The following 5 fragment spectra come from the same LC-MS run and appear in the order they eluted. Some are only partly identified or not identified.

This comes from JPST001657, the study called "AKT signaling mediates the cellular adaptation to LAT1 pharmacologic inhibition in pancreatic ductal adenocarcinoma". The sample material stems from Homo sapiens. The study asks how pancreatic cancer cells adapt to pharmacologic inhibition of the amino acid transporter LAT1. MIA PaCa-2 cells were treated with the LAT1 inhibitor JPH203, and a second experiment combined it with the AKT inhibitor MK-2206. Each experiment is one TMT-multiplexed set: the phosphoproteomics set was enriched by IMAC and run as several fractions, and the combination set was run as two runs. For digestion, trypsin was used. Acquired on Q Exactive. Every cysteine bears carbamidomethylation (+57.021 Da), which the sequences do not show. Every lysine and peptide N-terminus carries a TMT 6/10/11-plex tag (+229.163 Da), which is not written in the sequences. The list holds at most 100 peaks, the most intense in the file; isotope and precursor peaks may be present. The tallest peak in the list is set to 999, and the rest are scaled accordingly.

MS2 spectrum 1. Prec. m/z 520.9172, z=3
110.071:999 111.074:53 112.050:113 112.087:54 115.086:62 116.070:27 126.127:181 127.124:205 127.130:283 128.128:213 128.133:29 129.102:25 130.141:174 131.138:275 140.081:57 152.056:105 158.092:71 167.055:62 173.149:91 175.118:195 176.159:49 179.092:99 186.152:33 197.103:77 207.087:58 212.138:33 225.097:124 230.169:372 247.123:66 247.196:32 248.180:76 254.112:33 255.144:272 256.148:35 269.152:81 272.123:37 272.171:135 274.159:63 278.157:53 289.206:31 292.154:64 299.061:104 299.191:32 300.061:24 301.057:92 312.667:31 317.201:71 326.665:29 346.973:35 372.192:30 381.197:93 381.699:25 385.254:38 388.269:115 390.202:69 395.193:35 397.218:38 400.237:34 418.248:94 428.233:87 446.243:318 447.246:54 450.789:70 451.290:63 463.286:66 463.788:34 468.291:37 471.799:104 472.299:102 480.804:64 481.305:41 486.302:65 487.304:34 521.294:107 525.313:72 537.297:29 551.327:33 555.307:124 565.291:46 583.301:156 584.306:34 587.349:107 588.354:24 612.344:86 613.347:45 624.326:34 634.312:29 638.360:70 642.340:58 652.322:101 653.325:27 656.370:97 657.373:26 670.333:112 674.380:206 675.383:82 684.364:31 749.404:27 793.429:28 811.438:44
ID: SEHS(+79.97)HSTTLPR
Confidence in the match: 80%
Next best: SEHSHS(+79.97)TTLPR (15%)
Localization is not certain.
Measured neutral mass: 1559.730 Da
Peaks accounted for (first sequence):
110.071  imm(H)
111.074  imm(H) M+1
112.087  imm(R-NH3)
126.127  tag reporter
127.124  tag reporter
127.130  tag reporter
128.128  tag reporter
128.133  tag reporter
130.141  tag reporter
131.138  tag reporter
158.092  y1-NH3
175.118  y1
197.103  internal HS-CO
207.087  internal HS-H2O
225.097  internal HS
230.169  cleaved tag
255.144  y2-NH3
256.148  y2-NH3 M+1
272.171  y2
289.206  a1
292.154  b3 2+
317.201  b1
326.665  b4-H3PO4 2+
385.254  y3
395.193  b5-H3PO4 2+
397.218  y7-H2O 2+
418.248  a2
428.233  b2-H2O
446.243  b2
447.246  b2 M+1
468.291  y4-H2O
486.302  y4
487.304  y4 M+1
555.307  a3
565.291  b3-H2O
583.301  b3
584.306  b3 M+1
587.349  y5
588.354  y5 M+1
652.322  b4-H3PO4
653.325  b4-H3PO4 M+1
656.370  y6-H2O
657.373  y6-H2O M+1
674.380  y6
675.383  y6 M+1
793.429  y7-H2O
811.438  y7

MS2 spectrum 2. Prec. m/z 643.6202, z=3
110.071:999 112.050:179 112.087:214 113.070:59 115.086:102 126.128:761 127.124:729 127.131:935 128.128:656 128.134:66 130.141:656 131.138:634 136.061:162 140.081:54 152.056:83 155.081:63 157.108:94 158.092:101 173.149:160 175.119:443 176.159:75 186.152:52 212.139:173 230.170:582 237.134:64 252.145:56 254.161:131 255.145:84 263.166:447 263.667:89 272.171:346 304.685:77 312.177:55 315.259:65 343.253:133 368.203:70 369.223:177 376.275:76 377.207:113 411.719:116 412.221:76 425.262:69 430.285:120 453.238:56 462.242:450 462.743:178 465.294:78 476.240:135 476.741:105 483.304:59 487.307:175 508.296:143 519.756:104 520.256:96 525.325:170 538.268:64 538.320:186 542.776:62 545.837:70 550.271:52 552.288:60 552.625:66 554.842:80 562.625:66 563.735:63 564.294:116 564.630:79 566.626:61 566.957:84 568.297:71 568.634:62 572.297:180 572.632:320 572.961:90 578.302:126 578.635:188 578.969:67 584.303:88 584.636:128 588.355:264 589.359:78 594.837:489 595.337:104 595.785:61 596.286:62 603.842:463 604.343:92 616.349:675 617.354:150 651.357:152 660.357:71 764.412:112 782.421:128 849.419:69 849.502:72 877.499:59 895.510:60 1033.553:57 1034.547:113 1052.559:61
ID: LSGEHS(+79.97)ESST(+79.97)PRPR
Confidence in the match: 95%
Chemical formula: C70[13C]4H124N23[15N]O32P2 | Measured neutral mass: 1927.839 Da
Peaks accounted for:
110.071  imm(H)
112.087  imm(R-NH3)
126.128  tag reporter
127.124  tag reporter
127.131  tag reporter
128.128  tag reporter
128.134  tag reporter
130.141  tag reporter
131.138  tag reporter
157.108  y1-H2O
158.092  y1-NH3
175.119  y1
230.170  cleaved tag
254.161  y2-H2O
255.145  y2-NH3
263.166  y4 2+
263.667  y4 2+ M+1
272.171  y2
304.685  y5-H3PO4 2+
315.259  a1
343.253  b1
368.203  b5-H2O 2+
377.207  b5 2+
411.719  b6-H3PO4 2+
412.221  b6-H3PO4 2+ M+1
430.285  b2
476.240  b7-H3PO4 2+
476.741  b7-H3PO4 2+ M+1
487.307  b3
508.296  y4-NH3
519.756  b8-H3PO4 2+
520.256  b8-H3PO4 2+ M+1
525.325  y4
588.355  a4
589.359  a4 M+1
616.349  b4
617.354  b4 M+1
782.421  y7-H3PO4

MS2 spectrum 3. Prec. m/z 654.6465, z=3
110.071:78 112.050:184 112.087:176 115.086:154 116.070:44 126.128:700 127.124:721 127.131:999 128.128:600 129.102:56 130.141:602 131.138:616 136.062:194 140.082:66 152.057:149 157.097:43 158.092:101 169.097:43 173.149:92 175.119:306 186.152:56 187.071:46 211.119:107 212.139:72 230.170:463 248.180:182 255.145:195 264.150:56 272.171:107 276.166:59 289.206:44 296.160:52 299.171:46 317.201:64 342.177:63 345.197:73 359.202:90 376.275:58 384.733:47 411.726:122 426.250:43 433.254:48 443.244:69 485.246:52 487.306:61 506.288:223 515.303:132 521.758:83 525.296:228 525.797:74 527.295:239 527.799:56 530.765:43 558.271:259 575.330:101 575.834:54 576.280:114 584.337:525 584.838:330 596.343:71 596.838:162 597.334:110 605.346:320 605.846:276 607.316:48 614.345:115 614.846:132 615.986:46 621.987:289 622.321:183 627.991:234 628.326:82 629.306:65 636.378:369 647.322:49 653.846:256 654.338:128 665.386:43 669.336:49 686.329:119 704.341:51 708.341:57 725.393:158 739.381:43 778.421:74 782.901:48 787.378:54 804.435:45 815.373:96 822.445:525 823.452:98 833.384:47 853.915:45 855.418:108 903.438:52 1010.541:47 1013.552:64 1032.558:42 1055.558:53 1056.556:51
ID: SGS(+79.97)DAGEARPPTPASPR
Confidence in the match: 98%
Chemical formula: C75[13C]4H130N24[15N]O31P | Measured neutral mass: 1960.918 Da
Peaks accounted for:
112.087  imm(R-NH3)
126.128  tag reporter
127.124  tag reporter
127.131  tag reporter
128.128  tag reporter
130.141  tag reporter
131.138  tag reporter
158.092  y1-NH3
175.119  y1
230.170  cleaved tag
255.145  y2-NH3
264.150  y5 2+
272.171  y2
289.206  a1
296.160  internal PPT
317.201  b1
342.177  y3-NH3
359.202  y3
411.726  y8 2+
443.244  b3-H3PO4
521.758  b9-H3PO4 2+
525.296  y10 2+
525.797  y10 2+ M+1
527.295  y5
558.271  b4-H3PO4
621.987  p-H3PO4 3+
622.321  p-H3PO4 3+ M+1
629.306  b5-H3PO4
669.336  b12-H3PO4 2+
686.329  b6-H3PO4
725.393  y7
804.435  y8-H2O
815.373  b7-H3PO4
822.445  y8
823.452  y8 M+1
1032.558  y10-NH3

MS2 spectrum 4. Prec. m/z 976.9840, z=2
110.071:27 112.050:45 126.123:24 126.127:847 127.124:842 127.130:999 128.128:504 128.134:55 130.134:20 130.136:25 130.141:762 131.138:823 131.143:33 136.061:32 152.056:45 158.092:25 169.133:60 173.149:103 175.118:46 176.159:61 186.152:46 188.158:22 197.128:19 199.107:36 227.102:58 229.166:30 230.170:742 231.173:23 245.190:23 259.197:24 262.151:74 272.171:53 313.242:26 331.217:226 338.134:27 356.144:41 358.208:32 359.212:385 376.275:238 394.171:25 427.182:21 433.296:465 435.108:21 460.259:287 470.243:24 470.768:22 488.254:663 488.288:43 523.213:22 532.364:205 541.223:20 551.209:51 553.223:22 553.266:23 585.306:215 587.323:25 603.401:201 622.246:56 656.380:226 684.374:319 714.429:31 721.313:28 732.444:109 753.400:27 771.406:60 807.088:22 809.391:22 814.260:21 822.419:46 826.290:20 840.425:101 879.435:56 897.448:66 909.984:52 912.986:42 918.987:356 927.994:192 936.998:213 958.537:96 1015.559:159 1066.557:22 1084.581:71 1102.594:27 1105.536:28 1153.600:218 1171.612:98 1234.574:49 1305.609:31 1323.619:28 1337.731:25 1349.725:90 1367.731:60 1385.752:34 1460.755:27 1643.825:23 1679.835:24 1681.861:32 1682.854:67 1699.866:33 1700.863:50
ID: EEPVSS(+79.97)GPEEAVGK
Confidence in the match: 95%
Next best: EEPVS(+79.97)SGPEEAVGK (5%)
Localization is not certain.
Chemical formula: C75[13C]8H136N17[15N]2O32P | Measured neutral mass: 1951.953 Da
Peaks accounted for (first sequence):
126.123  tag reporter
126.127  tag reporter
127.124  tag reporter
127.130  tag reporter
128.128  tag reporter
128.134  tag reporter
130.134  tag reporter
130.136  tag reporter
130.141  tag reporter
131.138  tag reporter
131.143  tag reporter
169.133  internal PV-CO
197.128  internal PV
199.107  internal EP-CO
227.102  internal EP
230.170  cleaved tag
231.173  cleaved tag M+1
331.217  a1
338.134  internal PEE-H2O
356.144  internal PEE
359.212  b1
376.275  y1
427.182  internal PEEA
433.296  y2
460.259  a2
470.243  b2-H2O
470.768  y7-H2O 2+
488.254  b2
532.364  y3
585.306  b3
603.401  y4
656.380  a4
684.374  b4
714.429  y5-H2O
732.444  y5
753.400  b5-H2O
771.406  b5
840.425  b6-H3PO4
897.448  b7-H3PO4
927.994  p-H3PO4 2+
958.537  y7
1015.559  y8
1084.581  y9-H3PO4
1171.612  y10-H3PO4
1323.619  b11-H3PO4
1367.731  y12-H3PO4

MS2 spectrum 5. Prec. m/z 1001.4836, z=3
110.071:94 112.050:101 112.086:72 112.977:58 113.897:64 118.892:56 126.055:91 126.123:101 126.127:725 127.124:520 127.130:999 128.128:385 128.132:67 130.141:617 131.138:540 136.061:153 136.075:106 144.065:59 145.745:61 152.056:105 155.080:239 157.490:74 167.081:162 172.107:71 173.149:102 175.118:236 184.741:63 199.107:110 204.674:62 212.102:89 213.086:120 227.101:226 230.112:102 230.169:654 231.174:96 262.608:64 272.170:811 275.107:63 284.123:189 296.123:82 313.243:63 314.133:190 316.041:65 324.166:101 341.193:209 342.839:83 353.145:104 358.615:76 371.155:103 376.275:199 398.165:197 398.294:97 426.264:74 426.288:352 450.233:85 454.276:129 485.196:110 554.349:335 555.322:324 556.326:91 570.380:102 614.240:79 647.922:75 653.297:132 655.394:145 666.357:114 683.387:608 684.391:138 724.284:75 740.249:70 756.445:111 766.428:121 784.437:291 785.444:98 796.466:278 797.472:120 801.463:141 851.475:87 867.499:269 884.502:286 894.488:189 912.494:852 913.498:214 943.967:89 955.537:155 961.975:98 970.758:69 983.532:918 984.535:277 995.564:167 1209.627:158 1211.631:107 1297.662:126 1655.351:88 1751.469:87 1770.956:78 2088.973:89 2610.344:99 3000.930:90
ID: PVQETQAPESPGENSEQALQTLS(+79.97)PR
Confidence in the match: 99%
Chemical formula: C120[13C]4H202N34[15N]O49P | Measured neutral mass: 3001.429 Da
Peaks accounted for:
112.086  imm(R-NH3)
126.123  tag reporter
126.127  tag reporter
127.124  tag reporter
127.130  tag reporter
128.128  tag reporter
128.132  tag reporter
130.141  tag reporter
131.138  tag reporter
155.080  internal PG
175.118  y1
199.107  internal PE-CO
212.102  internal TQ-H2O
227.101  internal PE
230.112  internal TQ
230.169  cleaved tag
231.174  cleaved tag M+1
272.170  y2
284.123  internal PGE
296.123  internal PES-H2O
314.133  internal PES
341.193  y3-H3PO4
371.155  internal ESPG
398.165  internal PGEN
398.294  a2
426.288  b2
454.276  y4-H3PO4
485.196  internal PGENS
554.349  b3
555.322  y5-H3PO4
556.326  y5-H3PO4 M+1
614.240  internal PGENSE
653.297  y5
655.394  a4
666.357  b4-NH3
683.387  b4
684.391  b4 M+1
756.445  a5
766.428  b5-H2O
784.437  b5
785.444  b5 M+1
796.466  y7-H3PO4
797.472  y7-H3PO4 M+1
867.499  y8-H3PO4
884.502  a6
894.488  b6-H2O
912.494  b6
913.498  b6 M+1
955.537  a7
983.532  b7
984.535  b7 M+1
995.564  y9-H3PO4
1209.627  b9
1211.631  y11-H3PO4